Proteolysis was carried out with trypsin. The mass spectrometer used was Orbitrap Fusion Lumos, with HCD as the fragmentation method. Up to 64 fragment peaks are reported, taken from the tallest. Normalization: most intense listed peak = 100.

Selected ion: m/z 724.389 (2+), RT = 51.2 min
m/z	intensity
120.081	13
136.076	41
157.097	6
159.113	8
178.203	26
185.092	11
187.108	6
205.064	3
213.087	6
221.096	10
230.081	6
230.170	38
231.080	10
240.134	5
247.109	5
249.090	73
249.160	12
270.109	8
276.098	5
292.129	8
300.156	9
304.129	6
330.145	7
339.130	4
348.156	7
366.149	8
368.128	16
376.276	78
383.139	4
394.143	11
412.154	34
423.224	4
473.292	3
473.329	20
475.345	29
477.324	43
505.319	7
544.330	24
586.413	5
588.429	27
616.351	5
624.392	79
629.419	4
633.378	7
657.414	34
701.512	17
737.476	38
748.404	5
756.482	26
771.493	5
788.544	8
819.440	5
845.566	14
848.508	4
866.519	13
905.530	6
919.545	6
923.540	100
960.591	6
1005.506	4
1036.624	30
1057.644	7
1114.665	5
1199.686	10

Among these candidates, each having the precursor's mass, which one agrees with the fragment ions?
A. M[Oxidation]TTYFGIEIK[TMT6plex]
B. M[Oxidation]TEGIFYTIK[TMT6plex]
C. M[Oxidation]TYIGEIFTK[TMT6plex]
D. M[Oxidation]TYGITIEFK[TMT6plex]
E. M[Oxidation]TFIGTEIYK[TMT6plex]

C = M[Oxidation]TYIGEIFTK[TMT6plex]. b and y ions matched to peaks: 3 for A, 3 for B, 10 for C, 6 for D and 3 for E.

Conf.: very strong, 99%
Ion assignments: 376.28 y1 | 477.32 y2 | 624.39 y3 | 737.48 y4 | 866.52 y5 | 923.54 y6 | 1036.62 y7 | 1199.69 y8 | 249.09 b2 | 412.15 b3 | 848.51 y5-H2O | 905.53 y6-H2O | 185.09 b2-CH4SO | 231.08 b2-H2O | 348.16 b3-CH4SO | 394.14 b3-H2O | 221.10 a2 | 300.16 int IGE | 120.08 imm. F | 136.08 imm. Y | 230.17 cleaved tag